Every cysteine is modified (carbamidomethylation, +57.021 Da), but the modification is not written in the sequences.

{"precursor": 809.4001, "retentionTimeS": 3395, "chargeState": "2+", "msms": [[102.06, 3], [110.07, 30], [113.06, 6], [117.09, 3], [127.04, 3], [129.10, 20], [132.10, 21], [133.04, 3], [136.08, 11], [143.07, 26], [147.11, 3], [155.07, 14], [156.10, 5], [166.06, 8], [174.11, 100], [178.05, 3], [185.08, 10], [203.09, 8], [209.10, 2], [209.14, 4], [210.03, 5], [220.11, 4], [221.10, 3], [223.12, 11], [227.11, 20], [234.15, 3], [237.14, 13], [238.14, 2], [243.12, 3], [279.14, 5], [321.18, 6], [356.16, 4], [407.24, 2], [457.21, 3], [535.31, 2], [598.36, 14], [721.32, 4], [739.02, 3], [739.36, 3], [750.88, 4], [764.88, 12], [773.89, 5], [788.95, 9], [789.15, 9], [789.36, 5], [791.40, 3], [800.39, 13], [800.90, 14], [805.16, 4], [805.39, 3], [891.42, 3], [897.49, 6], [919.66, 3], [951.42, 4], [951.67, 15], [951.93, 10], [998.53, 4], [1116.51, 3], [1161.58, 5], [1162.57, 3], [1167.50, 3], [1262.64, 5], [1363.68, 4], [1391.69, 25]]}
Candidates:
#1 ENVIRDAVTYTEHA, 99%
Modifications: none
Matched intensity: 30%
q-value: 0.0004
Protein: Histone H4 (H4C1, P62805)
Species: Homo sapiens
Fragment matches:
- 227.11: y2
- 356.16: y3
- 457.21: y4
- 721.32: y6
- 891.42: y8
- 1162.57: y10
- 897.49: b8
- 998.53: b9
- 1161.58: b10
- 1262.64: b11
- 1391.69: b12
- 764.88: b13++
- 209.10: y2-H2O
- 102.06: a1
- 1363.68: a12
- 800.39: p-H2O++
- 800.90: p-NH3++
- 110.07: Imm-H
- 136.08: Imm-Y

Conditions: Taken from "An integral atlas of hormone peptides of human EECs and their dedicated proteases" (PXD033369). The sample was prepared from Homo sapiens. Sample conditions: genotype: wild type. Protease treatment was omitted before the peptides were measured. Instrument of acquisition: Orbitrap Exploris 480.